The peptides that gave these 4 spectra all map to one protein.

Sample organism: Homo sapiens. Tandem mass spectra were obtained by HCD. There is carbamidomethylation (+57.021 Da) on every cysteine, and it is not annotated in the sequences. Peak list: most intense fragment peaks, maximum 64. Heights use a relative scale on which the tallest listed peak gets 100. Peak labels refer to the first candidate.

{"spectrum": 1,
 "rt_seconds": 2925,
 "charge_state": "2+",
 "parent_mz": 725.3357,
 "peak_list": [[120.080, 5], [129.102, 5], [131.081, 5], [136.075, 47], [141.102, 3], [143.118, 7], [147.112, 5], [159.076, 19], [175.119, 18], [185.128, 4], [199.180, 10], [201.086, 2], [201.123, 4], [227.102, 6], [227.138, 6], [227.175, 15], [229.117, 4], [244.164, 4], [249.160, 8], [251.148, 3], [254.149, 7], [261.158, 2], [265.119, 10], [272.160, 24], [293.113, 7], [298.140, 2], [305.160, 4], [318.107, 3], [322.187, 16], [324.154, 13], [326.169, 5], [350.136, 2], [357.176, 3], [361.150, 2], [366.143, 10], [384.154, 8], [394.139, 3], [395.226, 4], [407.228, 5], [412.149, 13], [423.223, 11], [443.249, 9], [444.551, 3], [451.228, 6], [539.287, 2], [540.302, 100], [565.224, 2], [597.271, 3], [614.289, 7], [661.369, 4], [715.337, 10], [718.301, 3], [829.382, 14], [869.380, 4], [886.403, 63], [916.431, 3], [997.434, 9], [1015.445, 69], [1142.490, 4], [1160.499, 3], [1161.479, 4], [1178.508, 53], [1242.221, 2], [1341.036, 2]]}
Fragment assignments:
175.119 → y1
322.187 → y2
451.228 → y3
614.289 → y4
715.337 → y5
829.382 → y6
886.403 → y7
1015.445 → y8
1178.508 → y9
159.076 → b2
272.160 → b3
305.160 → y2-NH3
597.271 → y4-NH3
869.380 → y7-NH3
997.434 → y8-H2O
1160.499 → y9-H2O
1161.479 → y9-NH3
254.149 → b3-H2O
718.301 → b7-NH3
131.081 → a2
244.164 → a3
265.119 → internal-TY
293.113 → internal-YE
350.136 → internal-YEG
120.080 → F immonium
136.075 → Y immonium
Shortlist:
* TGLYEGNTYEFR	99%

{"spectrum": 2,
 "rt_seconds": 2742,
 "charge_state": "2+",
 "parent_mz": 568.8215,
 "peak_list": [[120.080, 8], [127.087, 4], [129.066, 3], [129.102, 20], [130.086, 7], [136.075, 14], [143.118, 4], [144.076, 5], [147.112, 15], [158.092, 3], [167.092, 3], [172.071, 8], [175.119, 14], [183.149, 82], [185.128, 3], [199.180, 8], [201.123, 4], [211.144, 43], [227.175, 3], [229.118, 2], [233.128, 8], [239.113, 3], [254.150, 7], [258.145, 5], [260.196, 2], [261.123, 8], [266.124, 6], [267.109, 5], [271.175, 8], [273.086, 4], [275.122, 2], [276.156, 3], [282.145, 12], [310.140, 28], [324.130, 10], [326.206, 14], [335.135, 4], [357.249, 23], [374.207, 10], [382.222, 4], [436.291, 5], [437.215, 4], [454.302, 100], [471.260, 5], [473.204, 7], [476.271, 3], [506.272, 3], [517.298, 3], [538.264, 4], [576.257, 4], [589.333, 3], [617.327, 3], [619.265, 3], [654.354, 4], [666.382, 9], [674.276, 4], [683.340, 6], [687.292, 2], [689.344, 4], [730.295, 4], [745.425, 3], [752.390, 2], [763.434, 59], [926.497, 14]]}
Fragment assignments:
147.112 → y1
260.196 → y2
357.249 → y3
454.302 → y4
666.382 → y6
763.434 → y7
382.222 → y7++
926.497 → y8
211.144 → b2
374.207 → b3
471.260 → b4
683.340 → b6
129.102 → y1-H2O
130.086 → y1-NH3
436.291 → y4-H2O
745.425 → y7-H2O
183.149 → a2
233.128 → internal-YP-CO
261.123 → internal-YP
310.140 → internal-PPD
473.204 → internal-YPPD
617.327 → internal-PPDPPI
136.075 → Y immonium
Shortlist:
* PIYPPDPPIK	99%

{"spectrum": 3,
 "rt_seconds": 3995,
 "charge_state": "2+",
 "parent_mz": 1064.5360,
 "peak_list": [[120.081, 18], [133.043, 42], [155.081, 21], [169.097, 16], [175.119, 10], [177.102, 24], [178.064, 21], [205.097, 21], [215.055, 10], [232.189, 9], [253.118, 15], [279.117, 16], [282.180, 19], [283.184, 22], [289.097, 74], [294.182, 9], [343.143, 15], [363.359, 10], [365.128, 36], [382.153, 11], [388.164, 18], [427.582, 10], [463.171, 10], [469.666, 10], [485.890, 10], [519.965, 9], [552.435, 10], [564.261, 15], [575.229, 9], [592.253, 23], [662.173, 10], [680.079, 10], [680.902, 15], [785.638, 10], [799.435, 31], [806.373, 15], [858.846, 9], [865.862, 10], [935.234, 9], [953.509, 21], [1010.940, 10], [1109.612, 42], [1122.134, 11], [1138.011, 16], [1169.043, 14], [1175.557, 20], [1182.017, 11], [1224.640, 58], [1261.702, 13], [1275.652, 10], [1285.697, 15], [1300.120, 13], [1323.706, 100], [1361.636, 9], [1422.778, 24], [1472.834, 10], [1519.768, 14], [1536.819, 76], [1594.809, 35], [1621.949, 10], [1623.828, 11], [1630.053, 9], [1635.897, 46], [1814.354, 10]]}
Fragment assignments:
253.118 → y2
799.435 → y8
953.509 → y10
1109.612 → y11
1224.640 → y12
1323.706 → y13
1422.778 → y14
1536.819 → y15
1635.897 → y16
205.097 → b2
365.128 → b3
592.253 → b5
1175.557 → b10
575.229 → b5-NH3
177.102 → a2
564.261 → a5
155.081 → internal-PG
289.097 → internal-CQ
294.182 → internal-PPV
388.164 → internal-CQV
120.081 → F immonium
133.043 → C(cam) immonium
Shortlist:
* GFCQVNVVDRPGPPVGPVSF	99%

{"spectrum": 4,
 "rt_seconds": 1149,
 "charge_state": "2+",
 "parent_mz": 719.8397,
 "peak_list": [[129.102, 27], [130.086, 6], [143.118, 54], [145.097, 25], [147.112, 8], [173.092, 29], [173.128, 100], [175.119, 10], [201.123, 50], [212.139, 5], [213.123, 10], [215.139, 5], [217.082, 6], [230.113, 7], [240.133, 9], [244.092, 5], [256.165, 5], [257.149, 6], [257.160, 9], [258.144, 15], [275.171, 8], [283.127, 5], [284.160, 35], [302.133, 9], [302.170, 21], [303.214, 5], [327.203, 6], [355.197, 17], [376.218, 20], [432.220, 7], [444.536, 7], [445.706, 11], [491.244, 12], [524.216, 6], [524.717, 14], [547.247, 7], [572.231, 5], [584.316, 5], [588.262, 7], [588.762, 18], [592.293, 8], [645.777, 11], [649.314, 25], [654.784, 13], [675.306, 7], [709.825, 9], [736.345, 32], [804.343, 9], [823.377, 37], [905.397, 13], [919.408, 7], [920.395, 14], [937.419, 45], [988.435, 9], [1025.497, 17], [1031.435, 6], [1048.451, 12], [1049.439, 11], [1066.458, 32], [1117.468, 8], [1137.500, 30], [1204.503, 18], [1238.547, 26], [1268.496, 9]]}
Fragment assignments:
147.112 → y1
275.171 → y2
376.218 → y3
491.244 → y4
592.293 → y5
649.314 → y6
736.345 → y7
823.377 → y8
937.419 → y9
1066.458 → y10
1137.500 → y11
1238.547 → y12
201.123 → b2
302.170 → b3
129.102 → y1-H2O
130.086 → y1-NH3
257.160 → y2-H2O
258.144 → y2-NH3
919.408 → y9-H2O
920.395 → y9-NH3
1048.451 → y10-H2O
1049.439 → y10-NH3
284.160 → b3-H2O
355.197 → b4-H2O
173.128 → a2
145.097 → internal-TA-CO
173.092 → internal-TA
215.139 → internal-LT
217.082 → internal-TD
230.113 → internal-TQ
244.092 → internal-EN
302.133 → internal-TAE
Shortlist:
* SLTAENSSGTDTQK	99%

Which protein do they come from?
Titin (TTN, Q8WZ42).